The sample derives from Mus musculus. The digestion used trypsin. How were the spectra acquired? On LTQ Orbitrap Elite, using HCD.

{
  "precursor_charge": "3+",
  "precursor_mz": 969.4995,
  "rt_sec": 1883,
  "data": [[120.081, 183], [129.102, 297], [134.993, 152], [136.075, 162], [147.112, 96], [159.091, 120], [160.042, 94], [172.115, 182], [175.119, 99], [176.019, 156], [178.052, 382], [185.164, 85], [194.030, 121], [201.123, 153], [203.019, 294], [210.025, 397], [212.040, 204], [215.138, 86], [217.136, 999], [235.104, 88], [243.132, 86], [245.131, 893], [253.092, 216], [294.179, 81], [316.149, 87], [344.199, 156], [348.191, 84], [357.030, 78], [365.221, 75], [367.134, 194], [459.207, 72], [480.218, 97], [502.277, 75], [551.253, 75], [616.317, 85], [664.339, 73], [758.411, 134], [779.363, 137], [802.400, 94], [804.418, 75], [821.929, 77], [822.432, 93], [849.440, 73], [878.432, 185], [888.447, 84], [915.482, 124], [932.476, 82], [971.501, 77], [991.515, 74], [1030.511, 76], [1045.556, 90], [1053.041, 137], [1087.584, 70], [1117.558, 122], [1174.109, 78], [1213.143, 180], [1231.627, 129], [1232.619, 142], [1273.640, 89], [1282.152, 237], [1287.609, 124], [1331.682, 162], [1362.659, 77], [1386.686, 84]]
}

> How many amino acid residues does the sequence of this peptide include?
A total of 24 residues.

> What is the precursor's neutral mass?
Taking the proton mass 1.00728 off the m/z and then multiplying by 3 gives 2905.477 Da.

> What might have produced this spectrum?
MLVTDLEYALDKKVEQDLWNHAFK - 0.99

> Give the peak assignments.
120.081,F immonium
129.102,y1-H2O
136.075,Y immonium
147.112,y1
159.091,W immonium
201.123,VT internal
217.136,a2
243.132,y4-NH3(2+)
245.131,b2
294.179,y2
316.149,VTD internal
344.199,b3
348.191,y3-NH3
365.221,y3
459.207,TDLE internal
502.277,y4
616.317,y5
802.400,b7
821.929,y13(2+)
822.432,y13(2+)+i
915.482,y7
971.501,y16(2+)
1030.511,y8
1053.041,b18(2+)
1117.558,y18(2+)
1174.109,y19(2+)
1231.627,y20(2+)
1273.640,y21-NH3(2+)
1282.152,y21(2+)
1287.609,y10
1331.682,y22(2+)
1386.686,y11

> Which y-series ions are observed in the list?
y1, y2, y3, y4, y5, y7, y8, y10, y11, y13, y16, y18, y19, y20, y21 and y22.